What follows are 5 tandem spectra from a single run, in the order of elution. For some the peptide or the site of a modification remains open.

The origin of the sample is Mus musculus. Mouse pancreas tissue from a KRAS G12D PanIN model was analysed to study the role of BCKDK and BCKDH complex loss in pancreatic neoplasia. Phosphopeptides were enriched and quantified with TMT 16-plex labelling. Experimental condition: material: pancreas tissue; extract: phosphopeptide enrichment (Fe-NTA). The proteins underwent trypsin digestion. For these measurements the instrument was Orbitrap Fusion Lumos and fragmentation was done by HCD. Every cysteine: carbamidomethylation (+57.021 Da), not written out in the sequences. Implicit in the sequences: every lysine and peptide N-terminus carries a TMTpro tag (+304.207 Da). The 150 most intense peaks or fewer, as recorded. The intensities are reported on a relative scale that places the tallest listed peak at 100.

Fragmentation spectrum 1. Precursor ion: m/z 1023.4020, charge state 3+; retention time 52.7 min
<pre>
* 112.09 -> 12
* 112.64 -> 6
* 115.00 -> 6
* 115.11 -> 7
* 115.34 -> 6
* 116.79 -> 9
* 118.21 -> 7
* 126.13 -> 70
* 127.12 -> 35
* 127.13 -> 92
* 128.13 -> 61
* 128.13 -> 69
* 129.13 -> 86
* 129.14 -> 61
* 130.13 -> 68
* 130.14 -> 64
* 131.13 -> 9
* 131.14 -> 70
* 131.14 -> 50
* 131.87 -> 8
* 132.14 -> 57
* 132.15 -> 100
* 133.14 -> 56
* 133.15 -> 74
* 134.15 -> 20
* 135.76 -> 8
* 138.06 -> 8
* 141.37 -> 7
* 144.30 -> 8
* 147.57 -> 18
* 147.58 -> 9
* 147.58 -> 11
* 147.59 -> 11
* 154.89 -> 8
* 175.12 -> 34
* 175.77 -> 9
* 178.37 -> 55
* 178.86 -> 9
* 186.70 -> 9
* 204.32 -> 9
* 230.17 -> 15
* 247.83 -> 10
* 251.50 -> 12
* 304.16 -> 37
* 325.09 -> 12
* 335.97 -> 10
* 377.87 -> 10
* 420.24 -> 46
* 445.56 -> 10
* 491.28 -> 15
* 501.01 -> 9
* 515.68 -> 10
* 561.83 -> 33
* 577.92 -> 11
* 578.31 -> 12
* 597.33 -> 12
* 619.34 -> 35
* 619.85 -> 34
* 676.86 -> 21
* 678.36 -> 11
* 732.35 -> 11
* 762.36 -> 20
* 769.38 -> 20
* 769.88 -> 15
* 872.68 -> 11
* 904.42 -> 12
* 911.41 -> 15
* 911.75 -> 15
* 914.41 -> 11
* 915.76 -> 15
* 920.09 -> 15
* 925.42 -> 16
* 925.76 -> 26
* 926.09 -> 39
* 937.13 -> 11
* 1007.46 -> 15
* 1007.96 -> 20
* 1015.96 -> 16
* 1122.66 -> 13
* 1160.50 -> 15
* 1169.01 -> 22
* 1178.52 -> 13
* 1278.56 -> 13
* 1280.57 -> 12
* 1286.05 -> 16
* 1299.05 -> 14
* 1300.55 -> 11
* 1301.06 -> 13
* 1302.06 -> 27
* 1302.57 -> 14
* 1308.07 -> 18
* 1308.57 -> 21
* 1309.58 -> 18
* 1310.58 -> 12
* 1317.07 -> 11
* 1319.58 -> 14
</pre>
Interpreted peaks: y1 +R at 175.12 | y2 +E at 304.16 | y6 at 1122.66 | y6^2 at 561.83 | y7^2 +D at 619.34 | y8^2 +D at 676.86 | b1 +D at 420.24 | b2 +A at 491.28 | b3 +S at 578.31 | b5-H3PO4 at 762.36 | imm R-NH3 at 112.09 | tag reporter at 126.13 | tag reporter at 127.12 | tag reporter at 127.13 | tag reporter at 128.13 | tag reporter at 128.13 | tag reporter at 129.13 | tag reporter at 129.14 | tag reporter at 130.13 | tag reporter at 130.14 | tag reporter at 131.13 | tag reporter at 131.14 | tag reporter at 131.14 | tag reporter at 132.14 | tag reporter at 132.15 | tag reporter at 133.14 | tag reporter at 133.15 | tag reporter at 134.15 | y7^2+i at 619.85
What it could be: {"DASS(+79.97)DS(+79.97)EYDS(+79.97)DDDRTKEER": "35%", "DASS(+79.97)DSEY(+79.97)DS(+79.97)DDDRTKEER": "30%", "DASS(+79.97)DS(+79.97)EY(+79.97)DSDDDRTKEER": "20%", "DASSDS(+79.97)EY(+79.97)DS(+79.97)DDDRTKEER": "5%"}
Positional isomers that this scan does not fully resolve.

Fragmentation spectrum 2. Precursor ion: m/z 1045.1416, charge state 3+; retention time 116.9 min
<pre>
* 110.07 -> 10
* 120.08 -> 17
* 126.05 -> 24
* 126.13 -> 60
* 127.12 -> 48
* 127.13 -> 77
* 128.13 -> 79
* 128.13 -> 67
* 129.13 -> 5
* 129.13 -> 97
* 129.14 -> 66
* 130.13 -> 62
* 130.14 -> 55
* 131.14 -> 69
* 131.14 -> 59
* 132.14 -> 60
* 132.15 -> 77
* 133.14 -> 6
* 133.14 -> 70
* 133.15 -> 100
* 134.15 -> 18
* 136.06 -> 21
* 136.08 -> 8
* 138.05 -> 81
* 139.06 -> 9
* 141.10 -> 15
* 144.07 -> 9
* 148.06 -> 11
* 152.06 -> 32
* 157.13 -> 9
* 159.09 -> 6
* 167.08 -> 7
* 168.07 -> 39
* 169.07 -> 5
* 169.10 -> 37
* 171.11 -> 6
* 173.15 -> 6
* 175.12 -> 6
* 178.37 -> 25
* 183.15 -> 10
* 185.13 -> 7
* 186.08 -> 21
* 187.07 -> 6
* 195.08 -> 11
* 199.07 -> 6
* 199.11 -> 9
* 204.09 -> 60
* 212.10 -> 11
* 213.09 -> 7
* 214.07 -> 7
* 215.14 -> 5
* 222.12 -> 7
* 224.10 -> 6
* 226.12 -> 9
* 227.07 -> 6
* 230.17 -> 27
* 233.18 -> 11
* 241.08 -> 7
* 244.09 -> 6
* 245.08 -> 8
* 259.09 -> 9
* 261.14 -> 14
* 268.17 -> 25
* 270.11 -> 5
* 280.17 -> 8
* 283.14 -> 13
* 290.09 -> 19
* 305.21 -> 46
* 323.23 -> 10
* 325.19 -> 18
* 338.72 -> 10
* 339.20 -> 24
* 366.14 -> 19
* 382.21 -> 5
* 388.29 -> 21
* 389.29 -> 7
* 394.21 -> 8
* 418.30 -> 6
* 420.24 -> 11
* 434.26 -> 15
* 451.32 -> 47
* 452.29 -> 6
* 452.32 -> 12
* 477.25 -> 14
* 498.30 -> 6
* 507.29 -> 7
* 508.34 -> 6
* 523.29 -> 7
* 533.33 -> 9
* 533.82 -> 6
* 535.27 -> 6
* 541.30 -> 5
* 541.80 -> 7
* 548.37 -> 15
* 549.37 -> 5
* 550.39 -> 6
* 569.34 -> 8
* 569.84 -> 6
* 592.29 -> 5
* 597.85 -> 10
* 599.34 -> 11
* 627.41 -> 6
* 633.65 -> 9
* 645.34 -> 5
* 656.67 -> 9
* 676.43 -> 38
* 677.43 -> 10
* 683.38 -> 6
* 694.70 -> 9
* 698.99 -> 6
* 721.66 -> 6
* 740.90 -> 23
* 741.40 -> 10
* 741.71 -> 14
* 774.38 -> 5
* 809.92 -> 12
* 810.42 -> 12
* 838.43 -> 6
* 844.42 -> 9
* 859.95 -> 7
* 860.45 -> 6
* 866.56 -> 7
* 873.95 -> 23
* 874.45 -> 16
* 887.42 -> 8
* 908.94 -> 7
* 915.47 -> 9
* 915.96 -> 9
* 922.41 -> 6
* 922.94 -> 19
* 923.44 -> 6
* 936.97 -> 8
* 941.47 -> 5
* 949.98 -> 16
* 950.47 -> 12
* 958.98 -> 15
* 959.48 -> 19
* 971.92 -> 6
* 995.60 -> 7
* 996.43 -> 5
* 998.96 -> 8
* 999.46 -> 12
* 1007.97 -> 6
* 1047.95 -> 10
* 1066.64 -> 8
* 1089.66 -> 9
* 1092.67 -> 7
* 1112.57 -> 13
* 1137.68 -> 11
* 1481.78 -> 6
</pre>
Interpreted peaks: y1 +E at 148.06 | y2 +L at 261.14 | y6 at 599.34 | b1 +E at 434.26 | b2 +K at 866.56 | b3 +E at 995.60 | b3^2 at 498.30 | b4 +A at 1066.64 | b5 +A at 1137.68 | b5^2 at 569.34 | b6^2 +G at 597.85 | b8^2 +GN at 683.38 | b9^2 +D at 740.90 | b13^2 at 971.92 | b12-H3PO4^2 at 887.42 | b13-H3PO4^2 at 922.94 | whole tag at 305.21 | tag reporter at 126.13 | tag reporter at 127.12 | tag reporter at 127.13 | tag reporter at 128.13 | tag reporter at 128.13 | tag reporter at 129.13 | tag reporter at 129.13 | tag reporter at 129.14 | tag reporter at 130.13 | tag reporter at 130.14 | tag reporter at 131.14 | tag reporter at 131.14 | tag reporter at 132.14 | tag reporter at 132.15 | tag reporter at 133.14 | tag reporter at 133.14 | tag reporter at 133.15 | tag reporter at 134.15 | b5^2+i at 569.84 | b9^2+i at 741.40 | b13-H3PO4^2+i at 923.44
What it could be: {"EKEAAGGNDS(+79.97)S(+79.97)GATS(+79.97)PINPAVALE": "80%", "EKEAAGGNDS(+79.97)S(+79.97)GAT(+79.97)SPINPAVALE": "10%"}
Positional isomers that this scan does not fully resolve.

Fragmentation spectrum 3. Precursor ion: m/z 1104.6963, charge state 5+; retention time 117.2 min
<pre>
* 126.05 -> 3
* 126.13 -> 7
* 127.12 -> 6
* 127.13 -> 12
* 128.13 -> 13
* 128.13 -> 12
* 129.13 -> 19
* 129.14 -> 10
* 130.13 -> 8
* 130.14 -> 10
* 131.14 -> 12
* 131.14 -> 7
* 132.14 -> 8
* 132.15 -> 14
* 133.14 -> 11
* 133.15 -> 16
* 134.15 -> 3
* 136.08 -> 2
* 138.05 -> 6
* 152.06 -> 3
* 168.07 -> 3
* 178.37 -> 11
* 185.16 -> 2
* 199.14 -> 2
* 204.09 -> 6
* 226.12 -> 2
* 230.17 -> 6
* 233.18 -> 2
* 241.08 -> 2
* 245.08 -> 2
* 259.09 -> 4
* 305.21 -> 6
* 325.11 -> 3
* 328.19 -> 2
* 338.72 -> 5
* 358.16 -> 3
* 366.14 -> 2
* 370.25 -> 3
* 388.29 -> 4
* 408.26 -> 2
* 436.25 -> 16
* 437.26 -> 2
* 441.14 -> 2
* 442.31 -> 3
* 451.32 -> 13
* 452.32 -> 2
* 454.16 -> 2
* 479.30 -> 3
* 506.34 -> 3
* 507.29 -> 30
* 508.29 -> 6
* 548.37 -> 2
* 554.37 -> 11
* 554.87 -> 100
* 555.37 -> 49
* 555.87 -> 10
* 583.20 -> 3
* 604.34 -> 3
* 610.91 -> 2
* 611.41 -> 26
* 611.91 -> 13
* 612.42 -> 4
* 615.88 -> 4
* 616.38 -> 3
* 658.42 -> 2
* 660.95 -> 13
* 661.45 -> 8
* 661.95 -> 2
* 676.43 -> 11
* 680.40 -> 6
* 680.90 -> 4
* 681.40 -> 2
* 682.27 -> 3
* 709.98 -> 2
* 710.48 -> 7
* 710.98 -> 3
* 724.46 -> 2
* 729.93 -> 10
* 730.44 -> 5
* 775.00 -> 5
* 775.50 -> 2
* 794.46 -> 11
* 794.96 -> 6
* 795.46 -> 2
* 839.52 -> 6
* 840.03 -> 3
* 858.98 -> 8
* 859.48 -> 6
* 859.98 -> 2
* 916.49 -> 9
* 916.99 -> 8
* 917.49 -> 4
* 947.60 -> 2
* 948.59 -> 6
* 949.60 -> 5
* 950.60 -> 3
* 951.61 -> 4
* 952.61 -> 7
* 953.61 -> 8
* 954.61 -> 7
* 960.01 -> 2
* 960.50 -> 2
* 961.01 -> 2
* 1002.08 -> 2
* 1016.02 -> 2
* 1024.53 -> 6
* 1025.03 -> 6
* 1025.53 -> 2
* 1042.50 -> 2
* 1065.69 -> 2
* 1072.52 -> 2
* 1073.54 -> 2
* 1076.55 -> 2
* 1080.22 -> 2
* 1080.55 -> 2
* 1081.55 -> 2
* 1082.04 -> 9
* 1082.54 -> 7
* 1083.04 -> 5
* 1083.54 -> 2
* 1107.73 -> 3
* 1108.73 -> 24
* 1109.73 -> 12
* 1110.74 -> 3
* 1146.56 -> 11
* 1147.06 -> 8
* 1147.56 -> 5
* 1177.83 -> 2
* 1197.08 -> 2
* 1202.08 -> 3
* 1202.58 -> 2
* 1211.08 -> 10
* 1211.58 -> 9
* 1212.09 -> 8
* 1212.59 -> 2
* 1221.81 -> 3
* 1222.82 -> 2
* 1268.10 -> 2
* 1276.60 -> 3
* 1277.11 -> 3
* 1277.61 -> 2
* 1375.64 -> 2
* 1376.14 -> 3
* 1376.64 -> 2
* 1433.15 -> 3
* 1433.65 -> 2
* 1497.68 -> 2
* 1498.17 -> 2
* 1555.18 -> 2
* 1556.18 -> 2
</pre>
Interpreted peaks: y1 +K at 451.32 | y2^2 +K at 442.31 | y3^2 +Q at 506.34 | y4 +P at 1108.73 | y4^2 at 554.87 | y4^3 at 370.25 | y5 +I at 1221.81 | y5^2 at 611.41 | y6^2 +V at 660.95 | y7^2 +V at 710.48 | y8^2 +E at 775.00 | y9^2 +E at 839.52 | b1 +M at 436.25 | b2 +A at 507.29 | b3 +P at 604.34 | b6^2 +PPK at 615.88 | b7^2 +E at 680.40 | b8^2 +V at 729.93 | b9^2 +E at 794.46 | b10^2 +E at 858.98 | b11^2 +D at 916.49 | b12^2 +S at 960.01 | b13^2 +E at 1024.53 | b14^2 +D at 1082.04 | b15^2 +E at 1146.56 | b16^2 +E at 1211.08 | b17^2 +M at 1276.60 | b13-NH3^2 at 1016.02 | b16-H2O^2 at 1202.08 | b17-NH3^2 at 1268.10 | b19-H3PO4^2 at 1375.64 | b20-H3PO4^2 at 1433.15 | b21-H3PO4^2 at 1497.68 | b22-H3PO4^2 at 1555.18 | a1 at 408.26 | a2 at 479.30 | int. VV at 199.14 | int. PQ at 226.12 | int. EE-H2O at 241.08 | int. ED at 245.08 | int. EE at 259.09 | int. EVV at 328.19 | int. EVE at 358.16 | int. PQK at 658.42 | int. PPPK at 724.46 | whole tag at 305.21 | tag reporter at 126.13 | tag reporter at 127.12 | tag reporter at 127.13 | tag reporter at 128.13 | tag reporter at 128.13 | tag reporter at 129.13 | tag reporter at 129.14 | tag reporter at 130.13 | tag reporter at 130.14 | tag reporter at 131.14 | tag reporter at 131.14 | tag reporter at 132.14 | tag reporter at 132.15 | tag reporter at 133.14 | tag reporter at 133.15 | tag reporter at 134.15 | b1+i at 437.26 | y1+i at 452.32 | b2+i at 508.29 | y4^2+i at 555.37 | y4^2+2i at 555.87 | y5^2+i at 611.91 | y5^2+2i at 612.42 | b6^2+i at 616.38 | y6^2+i at 661.45 | y6^2+2i at 661.95 | b7^2+i at 680.90 | b7^2+2i at 681.40 | y7^2+i at 710.98 | b8^2+i at 730.44 | y8^2+i at 775.50 | b9^2+i at 794.96 | b9^2+2i at 795.46 | y9^2+i at 840.03 | b10^2+i at 859.48 | b10^2+2i at 859.98 | b11^2+i at 916.99 | b11^2+2i at 917.49 | b12^2+i at 960.50 | b12^2+2i at 961.01 | b13^2+i at 1025.03 | b13^2+2i at 1025.53 | b14^2+i at 1082.54 | b14^2+2i at 1083.04 | b14^2+3i at 1083.54 | y4+i at 1109.73 | y4+2i at 1110.74 | b15^2+i at 1147.06 | b15^2+2i at 1147.56 | b16-H2O^2+i at 1202.58 | b16^2+i at 1211.58 | b16^2+2i at 1212.09 | b16^2+3i at 1212.59 | y5+i at 1222.82 | b17^2+i at 1277.11 | b17^2+2i at 1277.61 | b19-H3PO4^2+i at 1376.14 | b19-H3PO4^2+2i at 1376.64 | b20-H3PO4^2+i at 1433.65 | b21-H3PO4^2+i at 1498.17
What it could be: {"MAPPPKEVEEDSEDEEMS(+79.97)EDEDDS(+79.97)S(+79.97)GEEEVVIPQKK": "95%"}
Modifications: phosphorylation on S18, phosphorylation on S24 and phosphorylation on S25 | Calculated monoisotopic mass: 5518.4529 Da | Mass error: -1.4 ppm | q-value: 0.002

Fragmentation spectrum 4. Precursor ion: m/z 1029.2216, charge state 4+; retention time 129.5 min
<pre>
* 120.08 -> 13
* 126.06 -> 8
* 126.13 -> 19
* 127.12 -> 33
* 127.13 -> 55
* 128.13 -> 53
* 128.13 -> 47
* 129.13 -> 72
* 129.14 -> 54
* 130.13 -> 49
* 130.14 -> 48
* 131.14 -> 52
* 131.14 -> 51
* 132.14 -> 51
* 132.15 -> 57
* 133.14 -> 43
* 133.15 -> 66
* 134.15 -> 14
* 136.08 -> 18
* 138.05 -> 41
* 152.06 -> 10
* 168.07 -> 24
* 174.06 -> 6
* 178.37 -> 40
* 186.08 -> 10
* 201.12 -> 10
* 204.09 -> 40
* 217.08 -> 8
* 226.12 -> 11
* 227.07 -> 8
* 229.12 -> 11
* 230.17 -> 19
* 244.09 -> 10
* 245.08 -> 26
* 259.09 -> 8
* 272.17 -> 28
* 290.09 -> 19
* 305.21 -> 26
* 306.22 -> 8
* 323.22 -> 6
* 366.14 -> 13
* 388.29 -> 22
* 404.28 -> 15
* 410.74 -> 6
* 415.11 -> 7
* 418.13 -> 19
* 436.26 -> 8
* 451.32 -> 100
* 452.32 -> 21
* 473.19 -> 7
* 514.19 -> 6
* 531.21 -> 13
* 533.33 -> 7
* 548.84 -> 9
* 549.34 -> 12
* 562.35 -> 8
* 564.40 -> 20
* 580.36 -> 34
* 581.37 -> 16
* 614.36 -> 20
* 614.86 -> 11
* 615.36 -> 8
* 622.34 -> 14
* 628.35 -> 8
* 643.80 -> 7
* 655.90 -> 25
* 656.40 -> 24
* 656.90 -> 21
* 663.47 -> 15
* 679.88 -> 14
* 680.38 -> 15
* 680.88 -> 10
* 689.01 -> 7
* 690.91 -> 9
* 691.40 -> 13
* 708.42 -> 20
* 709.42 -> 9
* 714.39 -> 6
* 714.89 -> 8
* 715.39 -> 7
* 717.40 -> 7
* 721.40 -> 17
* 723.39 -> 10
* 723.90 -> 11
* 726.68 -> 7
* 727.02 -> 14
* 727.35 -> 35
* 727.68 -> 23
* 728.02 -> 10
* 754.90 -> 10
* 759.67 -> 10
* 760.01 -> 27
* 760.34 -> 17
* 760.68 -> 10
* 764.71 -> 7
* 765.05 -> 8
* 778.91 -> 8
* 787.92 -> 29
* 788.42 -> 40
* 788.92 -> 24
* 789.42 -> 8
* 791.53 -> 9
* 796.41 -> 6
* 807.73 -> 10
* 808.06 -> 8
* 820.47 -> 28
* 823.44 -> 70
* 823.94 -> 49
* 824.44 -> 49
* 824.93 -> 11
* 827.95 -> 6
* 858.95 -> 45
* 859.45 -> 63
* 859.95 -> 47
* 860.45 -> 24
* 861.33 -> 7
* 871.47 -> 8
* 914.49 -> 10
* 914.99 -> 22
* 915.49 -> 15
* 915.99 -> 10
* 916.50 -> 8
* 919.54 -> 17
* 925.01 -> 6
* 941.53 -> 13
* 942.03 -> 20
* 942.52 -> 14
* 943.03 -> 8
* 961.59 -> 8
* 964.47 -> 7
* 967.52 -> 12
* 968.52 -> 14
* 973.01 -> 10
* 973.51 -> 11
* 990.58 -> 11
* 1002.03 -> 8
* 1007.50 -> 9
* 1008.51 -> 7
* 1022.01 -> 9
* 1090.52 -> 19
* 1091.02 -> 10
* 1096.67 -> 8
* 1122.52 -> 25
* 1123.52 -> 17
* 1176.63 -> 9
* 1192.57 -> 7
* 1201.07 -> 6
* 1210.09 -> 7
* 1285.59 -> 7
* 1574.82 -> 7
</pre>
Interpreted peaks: y1 +K at 451.32 | y2 +E at 580.36 | y3 +Q at 708.42 | b1 +M at 436.26 | b4 +KVE at 1096.67 | b4^2 at 548.84 | b5^2 +M at 614.36 | b6^2 +M at 679.88 | b7^2 +S at 723.39 | b8 +E at 1574.82 | b8^2 at 787.92 | b10^2 +AA at 858.95 | b12^2 +LN(+0.98) at 973.01 | y2-H2O at 562.35 | y3-NH3 at 691.40 | y6-H2O at 1007.50 | y7-H2O at 1122.52 | y8-H2O at 1285.59 | b7-H2O^2 at 714.39 | b8-H2O^2 at 778.91 | imm Y at 136.08 | whole tag at 305.21 | tag reporter at 126.13 | tag reporter at 127.12 | tag reporter at 127.13 | tag reporter at 128.13 | tag reporter at 128.13 | tag reporter at 129.13 | tag reporter at 129.14 | tag reporter at 130.13 | tag reporter at 130.14 | tag reporter at 131.14 | tag reporter at 131.14 | tag reporter at 132.14 | tag reporter at 132.15 | tag reporter at 133.14 | tag reporter at 133.15 | tag reporter at 134.15 | whole tag+i at 306.22 | y1+i at 452.32 | b4^2+i at 549.34 | y2+i at 581.37 | b5^2+i at 614.86 | b5^2+2i at 615.36 | b6^2+i at 680.38 | b6^2+2i at 680.88 | y3+i at 709.42 | b7-H2O^2+i at 714.89 | b7-H2O^2+2i at 715.39 | b7^2+i at 723.90 | b8^2+i at 788.42 | b8^2+2i at 788.92 | b8^2+3i at 789.42 | b10^2+i at 859.45 | b10^2+2i at 859.95 | b10^2+3i at 860.45 | b12^2+i at 973.51 | y6-H2O+i at 1008.51 | y7-H2O+i at 1123.52
What it could be: {"MKVEMMSEAALN(+0.98)GNGEDLNS(+79.97)YDSDDQEK": "50%", "MKVEMMSEAALNGNGEDLNSYDS(+79.97)DDQEK picked at isotope +1": "20%", "MKVEMMSEAALNGN(+0.98)GEDLNS(+79.97)YDSDDQEK": "15%"}

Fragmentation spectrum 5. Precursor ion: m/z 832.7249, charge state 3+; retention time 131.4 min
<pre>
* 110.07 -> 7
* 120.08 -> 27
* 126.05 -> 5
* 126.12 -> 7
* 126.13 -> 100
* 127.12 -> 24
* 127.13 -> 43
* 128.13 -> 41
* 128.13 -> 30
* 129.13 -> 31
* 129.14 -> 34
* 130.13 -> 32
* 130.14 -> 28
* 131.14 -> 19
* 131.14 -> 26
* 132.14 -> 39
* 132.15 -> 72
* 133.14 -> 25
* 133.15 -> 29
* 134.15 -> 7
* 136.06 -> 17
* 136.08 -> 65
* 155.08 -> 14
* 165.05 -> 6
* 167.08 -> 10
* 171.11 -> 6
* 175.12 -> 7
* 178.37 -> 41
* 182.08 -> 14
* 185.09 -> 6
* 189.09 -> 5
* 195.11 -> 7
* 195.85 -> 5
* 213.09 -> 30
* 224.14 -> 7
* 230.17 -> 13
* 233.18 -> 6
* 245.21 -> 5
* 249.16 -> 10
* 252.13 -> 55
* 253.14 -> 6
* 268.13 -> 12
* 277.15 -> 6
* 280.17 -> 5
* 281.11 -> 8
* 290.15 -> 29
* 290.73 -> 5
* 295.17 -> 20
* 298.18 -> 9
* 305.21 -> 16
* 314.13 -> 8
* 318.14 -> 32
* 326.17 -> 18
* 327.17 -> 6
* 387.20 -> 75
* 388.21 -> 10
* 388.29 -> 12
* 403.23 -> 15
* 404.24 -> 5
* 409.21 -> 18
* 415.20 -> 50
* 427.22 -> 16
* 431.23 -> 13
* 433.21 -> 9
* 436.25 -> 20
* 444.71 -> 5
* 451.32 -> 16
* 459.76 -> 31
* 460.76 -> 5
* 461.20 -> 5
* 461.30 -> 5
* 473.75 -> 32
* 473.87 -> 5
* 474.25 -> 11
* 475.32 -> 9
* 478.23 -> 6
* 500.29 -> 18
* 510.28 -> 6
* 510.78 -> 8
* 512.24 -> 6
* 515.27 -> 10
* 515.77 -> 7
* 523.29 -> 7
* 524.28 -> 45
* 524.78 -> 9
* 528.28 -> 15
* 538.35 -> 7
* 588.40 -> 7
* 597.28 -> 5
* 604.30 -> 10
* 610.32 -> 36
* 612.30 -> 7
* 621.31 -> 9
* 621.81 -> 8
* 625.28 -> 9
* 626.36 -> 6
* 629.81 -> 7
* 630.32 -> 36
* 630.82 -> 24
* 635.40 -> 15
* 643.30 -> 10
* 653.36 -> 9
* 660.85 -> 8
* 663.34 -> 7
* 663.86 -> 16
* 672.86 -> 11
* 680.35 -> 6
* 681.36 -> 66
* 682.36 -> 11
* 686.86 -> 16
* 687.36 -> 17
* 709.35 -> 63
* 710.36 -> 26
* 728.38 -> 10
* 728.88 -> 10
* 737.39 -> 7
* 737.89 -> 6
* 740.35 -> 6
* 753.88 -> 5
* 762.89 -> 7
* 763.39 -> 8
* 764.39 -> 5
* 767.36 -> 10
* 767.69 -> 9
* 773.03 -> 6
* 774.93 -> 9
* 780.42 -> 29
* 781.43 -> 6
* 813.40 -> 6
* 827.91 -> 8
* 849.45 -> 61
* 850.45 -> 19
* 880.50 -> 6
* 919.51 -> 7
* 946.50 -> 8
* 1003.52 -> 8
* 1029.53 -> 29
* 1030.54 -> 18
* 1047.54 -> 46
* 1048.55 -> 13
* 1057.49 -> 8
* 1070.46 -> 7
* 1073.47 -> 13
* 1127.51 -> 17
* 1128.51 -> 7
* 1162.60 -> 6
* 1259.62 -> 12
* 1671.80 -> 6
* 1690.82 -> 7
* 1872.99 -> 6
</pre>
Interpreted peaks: y1 +Y at 182.08 | y2 +I at 295.17 | y5 +PGY at 612.30 | y6 +P at 709.35 | b1 +M at 436.25 | b2 +S at 523.29 | b3 +S at 610.32 | b4 +A at 681.36 | b5 +V at 780.42 | y2-H2O at 277.15 | b4-H2O at 663.34 | b6-H3PO4 at 849.45 | b7-H3PO4 at 946.50 | b8-H3PO4 at 1047.54 | b8-H2O at 1127.51 | b10-H3PO4 at 1259.62 | a4 at 653.36 | int. PPG at 252.13 | int. TPD at 314.13 | int. PGY at 318.14 | int. PDI at 326.17 | int. PPGY at 415.20 | int. TPDI at 427.22 | int. PGYI at 431.23 | int. PPGYI at 528.28 | int. PDITSE at 643.30 | imm Y at 136.08 | whole tag at 305.21 | tag reporter at 126.12 | tag reporter at 126.13 | tag reporter at 127.12 | tag reporter at 127.13 | tag reporter at 128.13 | tag reporter at 128.13 | tag reporter at 129.13 | tag reporter at 129.14 | tag reporter at 130.13 | tag reporter at 130.14 | tag reporter at 131.14 | tag reporter at 131.14 | tag reporter at 132.14 | tag reporter at 132.15 | tag reporter at 133.14 | tag reporter at 133.15 | tag reporter at 134.15 | int. PPG+i at 253.14 | int. PDI+i at 327.17 | b4+i at 682.36 | y6+i at 710.36 | b5+i at 781.43 | b6-H3PO4+i at 850.45 | b8-H3PO4+i at 1048.55 | b8-H2O+i at 1128.51
What it could be: {"MSSAVS(+79.97)PTPDITSEPPGYIY": "99%"}
Modifications: phosphorylation on S6 | Calculated monoisotopic mass: 2495.1504 Da | Mass error: +1.0 ppm